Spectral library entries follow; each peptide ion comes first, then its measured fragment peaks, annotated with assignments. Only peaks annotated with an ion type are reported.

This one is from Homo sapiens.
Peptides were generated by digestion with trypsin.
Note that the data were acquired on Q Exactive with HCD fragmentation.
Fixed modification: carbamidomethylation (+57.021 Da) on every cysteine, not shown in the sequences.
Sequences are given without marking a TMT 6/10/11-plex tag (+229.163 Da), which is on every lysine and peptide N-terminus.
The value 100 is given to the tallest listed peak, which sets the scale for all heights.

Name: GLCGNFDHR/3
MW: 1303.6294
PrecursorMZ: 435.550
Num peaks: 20
120.08 29 imm(F)
133.04 19 imm(C(cam))
156.59 9 y2^2+
158.09 7 y1-17
175.12 46 y1
230.17 61 intact tag
259.20 10 a1
287.19 56 b1
294.17 7 y2-18
295.15 8 y2-17
312.18 100 y2
372.28 39 a2
400.28 55 b2
427.20 8 y3
532.31 10 a3
560.31 23 b3
574.27 5 y4
589.33 3 a4
617.33 12 b4
731.37 10 b5
Est. probability: 99%